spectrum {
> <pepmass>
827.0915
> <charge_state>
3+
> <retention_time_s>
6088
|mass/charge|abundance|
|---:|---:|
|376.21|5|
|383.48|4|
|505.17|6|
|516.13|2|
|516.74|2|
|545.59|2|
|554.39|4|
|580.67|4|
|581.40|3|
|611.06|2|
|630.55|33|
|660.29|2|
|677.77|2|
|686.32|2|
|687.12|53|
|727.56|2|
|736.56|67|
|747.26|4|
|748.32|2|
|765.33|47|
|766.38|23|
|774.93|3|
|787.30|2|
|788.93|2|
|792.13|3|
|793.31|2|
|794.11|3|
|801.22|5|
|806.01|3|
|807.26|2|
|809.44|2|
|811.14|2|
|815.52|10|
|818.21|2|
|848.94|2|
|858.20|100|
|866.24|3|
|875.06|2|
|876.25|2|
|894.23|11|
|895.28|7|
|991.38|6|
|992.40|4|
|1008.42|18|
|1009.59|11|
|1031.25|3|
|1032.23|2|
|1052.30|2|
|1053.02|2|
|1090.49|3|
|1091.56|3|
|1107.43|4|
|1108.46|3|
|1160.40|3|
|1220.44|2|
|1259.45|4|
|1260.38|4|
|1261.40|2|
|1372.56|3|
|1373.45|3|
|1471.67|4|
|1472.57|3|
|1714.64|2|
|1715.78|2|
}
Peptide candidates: {"(tmt)-N(deam)ETGGGEGVEVLVNEPYEK(tmt)": "very likely"}
Modifications: a TMT 6/10/11-plex tag on the N-terminus, deamidation on N1 and a TMT 6/10/11-plex tag on K19; Theoretical neutral mass: 2478.2532 Da; Organism: Mus musculus; Order taken from the database: N1-V9, P16-Y17
Peak assignments: y1 at 376.21, y2 at 505.17, y4 at 765.33, y5 at 894.23, y6 at 1008.42, y7 at 1107.43, y7^2+ at 554.39, b9 at 1031.25, b9^2+ at 516.13, b10 at 1160.40, b10^2+ at 580.67, b11 at 1259.45, b11^2+ at 630.55, b12 at 1372.56, b12^2+ at 687.12, b13 at 1471.67, b13^2+ at 736.56, b15 at 1714.64, b18^2+ at 1052.30, y4-H2O at 747.26, y6-NH3 at 991.38, y7-NH3 at 1090.49, b12-H2O^2+ at 677.77, b15^2+ or b7-NH3 at 858.20, y4-H2O isotope at 748.32, y4 isotope at 766.38, y5 isotope at 895.28, y6-NH3 isotope at 992.40, y6 isotope at 1009.59, y7-NH3 isotope at 1091.56, y7 isotope at 1108.46, b11 isotope at 1260.38, b13 isotope at 1472.57

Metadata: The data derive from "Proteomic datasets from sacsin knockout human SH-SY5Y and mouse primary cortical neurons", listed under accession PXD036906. Sample species: Mus musculus. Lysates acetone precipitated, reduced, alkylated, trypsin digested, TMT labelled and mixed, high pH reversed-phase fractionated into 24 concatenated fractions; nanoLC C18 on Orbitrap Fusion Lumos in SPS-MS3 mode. Protease: trypsin. Fragmentation | CID. Fragments were measured at unit resolution, so match them within 0.5 m/z.